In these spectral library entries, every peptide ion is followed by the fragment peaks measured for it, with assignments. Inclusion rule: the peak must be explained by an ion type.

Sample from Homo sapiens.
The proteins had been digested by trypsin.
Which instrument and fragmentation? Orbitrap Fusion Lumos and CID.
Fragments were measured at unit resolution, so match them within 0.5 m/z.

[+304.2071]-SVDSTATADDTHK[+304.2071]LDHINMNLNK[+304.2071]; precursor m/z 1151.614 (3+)
1) 1083.69 (100.0) <b15++>
2) 1287.68 (55.2) <y8>
3) 1424.41 (48.0) <y20++>
4) 1267.64 (39.3) <b10>
5) 1037.52 (35.9) <y6 or b8>
6) 1093.52 (31.8) <y13++>
7) 606.36 (27.5) <b3>
8) 1208.73 (24.1) <y15++ or b17++>
9) 1288.83 (22.7) <y8 iso1>
10) 1501.92 (21.7) <b22++>
11) 1265.76 (21.6) <b18++>
12) 1026.04 (18.7) <b14++>
13) 1515.76 (16.8) <y10>
14) 923.51 (16.5) <y5>
15) 1402.63 (16.2) <y9>
16) 969.63 (14.9) <b13++>
17) 1388.18 (13.2) <b20++>
18) 792.46 (13.2) <y4>
19) 1444.85 (12.8) <b21++>
20) 451.43 (11.7) <y1>
21) 794.30 (11.6) <b5>
22) 1294.75 (11.3) <y17++>
23) 1268.60 (10.9) <b10 iso1>
24) 1481.97 (10.3) <y21++>
25) 974.58 (10.2) <y11++>
26) 678.36 (7.8) <y3>
27) 1043.23 (7.5) <y12++>
28) 1531.26 (7.4) <y22++>
29) 491.26 (6.9) <b2>
30) 865.42 (6.4) <b6>
31) 565.39 (6.1) <y2>
32) 1516.82 (5.6) <y10 iso1>
33) 1492.83 (4.9) <b22-H2O++>
34) 1244.36 (4.9) <y16++>
Estimated probability: 99%